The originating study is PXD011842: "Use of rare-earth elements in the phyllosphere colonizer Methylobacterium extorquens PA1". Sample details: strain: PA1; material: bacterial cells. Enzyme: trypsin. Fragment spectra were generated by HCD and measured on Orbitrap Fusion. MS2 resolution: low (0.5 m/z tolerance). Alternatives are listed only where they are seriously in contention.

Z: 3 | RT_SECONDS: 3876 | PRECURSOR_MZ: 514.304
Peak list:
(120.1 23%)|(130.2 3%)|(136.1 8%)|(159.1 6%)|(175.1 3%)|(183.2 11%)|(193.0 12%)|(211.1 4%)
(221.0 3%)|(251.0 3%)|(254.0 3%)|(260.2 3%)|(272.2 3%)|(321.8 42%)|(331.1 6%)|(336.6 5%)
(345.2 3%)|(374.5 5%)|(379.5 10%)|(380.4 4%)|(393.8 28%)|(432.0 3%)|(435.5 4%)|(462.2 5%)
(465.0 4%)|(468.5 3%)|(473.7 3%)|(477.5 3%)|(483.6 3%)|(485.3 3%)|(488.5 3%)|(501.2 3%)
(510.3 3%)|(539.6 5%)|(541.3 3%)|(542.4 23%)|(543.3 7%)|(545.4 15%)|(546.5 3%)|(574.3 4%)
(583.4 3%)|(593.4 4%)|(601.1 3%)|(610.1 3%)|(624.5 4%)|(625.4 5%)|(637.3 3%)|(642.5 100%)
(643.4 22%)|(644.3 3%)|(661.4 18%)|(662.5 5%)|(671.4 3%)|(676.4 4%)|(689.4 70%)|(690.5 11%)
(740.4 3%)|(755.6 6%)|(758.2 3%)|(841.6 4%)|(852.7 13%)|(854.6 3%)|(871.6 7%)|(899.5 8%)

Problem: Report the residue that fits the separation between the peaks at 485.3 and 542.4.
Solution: The gap equals 57.1 and corresponds to glycine (G), which has a residue mass of 57.0.

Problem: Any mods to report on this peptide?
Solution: No reportable modification.

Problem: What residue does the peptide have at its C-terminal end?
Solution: Arginine [R].

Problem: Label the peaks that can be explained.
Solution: y1 at 175.1, y4 at 488.5, y5 at 545.4, y6 at 642.5, y6++ at 321.8, y7 at 755.6, y8 at 852.7, b5 at 485.3, b6 at 542.4, b7 at 689.4, b8++ at 393.8, b9 at 899.5, y6-H2O at 624.5, b2-NH3 at 211.1, b7-H2O at 671.4, Imm-F at 120.1, b6 13C at 543.3, y5 13C at 546.5, y6 13C at 643.4, b7 13C at 690.5

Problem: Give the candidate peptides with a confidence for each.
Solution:
1) RAGTVGFPLPGVTLR: 99%

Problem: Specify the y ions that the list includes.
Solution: y1, y4, y5, y6, y7 and y8.

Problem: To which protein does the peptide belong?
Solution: Malonyl-CoA synthase (KEC54_04375, A0AAX3WGX5), residues 325 to 339 (other genes whose proteins hold it: 2).